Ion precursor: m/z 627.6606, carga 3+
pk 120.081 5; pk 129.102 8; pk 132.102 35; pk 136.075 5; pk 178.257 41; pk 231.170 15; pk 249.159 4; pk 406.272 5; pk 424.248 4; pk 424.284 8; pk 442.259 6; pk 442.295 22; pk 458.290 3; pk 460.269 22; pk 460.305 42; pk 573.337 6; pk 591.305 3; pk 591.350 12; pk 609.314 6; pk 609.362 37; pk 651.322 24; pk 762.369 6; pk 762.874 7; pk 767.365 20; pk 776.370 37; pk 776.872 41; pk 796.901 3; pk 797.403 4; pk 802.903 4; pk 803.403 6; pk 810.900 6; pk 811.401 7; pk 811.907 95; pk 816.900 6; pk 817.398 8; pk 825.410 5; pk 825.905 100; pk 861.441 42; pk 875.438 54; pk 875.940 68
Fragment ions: b13^2 (825.905) | b14^2+i (875.940) | b14^2 (875.438) | b12^2+i (776.872) | b12^2 (776.370) | y1 (132.102) | b10^2 (651.322) | b12-18^2 (767.365) | y2 (231.170) | b13-17^2 (817.398) | b13-18^2 (816.900) | immonium Y (136.075) | a2 (249.159)
Suggested sequence: LYEYARRHPDYSVVL [0.90]
Modified residues: none; Molecular formula: C87H129N23O24; Monoisotopic mass: 1879.9581 Da; Share of listed intensity explained: 50%; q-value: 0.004; From protein: Albumin (ALB, P02768); Residues: 355-369; Organism: Homo sapiens; Observed mass: 1879.960 Da; Order not shown by the fragments: L1-D10, Y11-S12

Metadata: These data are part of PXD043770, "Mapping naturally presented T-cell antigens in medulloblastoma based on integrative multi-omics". Taxon: Homo sapiens. Sample details: material: brain tumor tissue; clinical group: medulloblastoma; extract: HLA class II immunoprecipitation (Tü39 and L243). No protease digestion was performed before the peptides were measured. Instrument used: Orbitrap Fusion Lumos. Fragmentation used: HCD.